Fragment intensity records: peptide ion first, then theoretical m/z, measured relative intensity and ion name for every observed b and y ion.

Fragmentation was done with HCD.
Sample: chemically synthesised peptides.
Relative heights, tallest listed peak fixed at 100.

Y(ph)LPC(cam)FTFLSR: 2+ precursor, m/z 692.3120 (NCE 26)
1) 262.151;2 "y2"
2) 357.121;3 "b2"
3) 375.235;1 "y3"
4) 514.255;100 "y8^2+"
5) 522.303;2 "y4"
6) 570.797;2 "y9^2+"
7) 623.351;4 "y5"
8) 770.420;7 "y6"
9) 930.450;4 "y7"
10) 1027.503;20 "y8"

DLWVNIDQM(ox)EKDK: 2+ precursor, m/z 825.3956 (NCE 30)
1) 147.113;9 "y1"
2) 229.118;20 "b2"
3) 262.140;15 "y2"
4) 390.235;11 "y3"
5) 415.198;100 "b3"
6) 514.266;22 "b4"
7) 519.277;7 "y4"
8) 568.766;11 "y9^2+"
9) 618.300;23 "y10^2+"
10) 628.309;11 "b5"
11) 666.313;7 "y5"
12) 711.340;43 "y11^2+"
13) 741.393;10 "b6"
14) 767.882;6 "y12^2+"
15) 794.371;32 "y6"
16) 909.398;43 "y7"
17) 1022.482;22 "y8"
18) 1136.525;82 "y9"
19) 1235.594;41 "y10"
20) 1421.673;7 "y11"
21) 1503.678;1 "b12"

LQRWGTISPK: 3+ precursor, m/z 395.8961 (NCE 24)
1) 147.113;2 "y1"
2) 199.629;1 "b3^2+"
3) 222.644;1 "y4^2+"
4) 242.150;3 "b2"
5) 244.166;11 "y2"
6) 292.669;2 "b4^2+"
7) 321.180;1 "b5^2+"
8) 331.198;10 "y3"
9) 371.703;2 "b6^2+"
10) 398.251;2 "b3"
11) 444.282;6 "y4"
12) 471.761;1 "b8^2+"
13) 472.769;31 "y8^2+"
14) 520.288;2 "b9^2+"
15) 536.799;100 "y9^2+"
16) 545.329;4 "y5"
17) 584.330;1 "b4"
18) 602.351;5 "y6"
19) 641.352;3 "b5"
20) 742.399;5 "b6"
21) 788.430;1 "y7"

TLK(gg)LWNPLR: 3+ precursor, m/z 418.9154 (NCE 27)
1) 175.119;12 "y1"
2) 193.132;22 "y3^2+"
3) 215.139;14 "b2"
4) 229.142;2 "b3^2+"
5) 250.153;2 "y4^2+"
6) 288.203;8 "y2"
7) 378.724;2 "b5^2+"
8) 385.256;100 "y3"
9) 435.745;2 "b6^2+"
10) 457.277;8 "b3"
11) 499.299;35 "y4"
12) 520.804;12 "y7^2+"
13) 570.361;9 "b4"
14) 577.346;3 "y8^2+"
15) 685.378;22 "y5"
16) 756.440;6 "b5"
17) 798.462;6 "y6"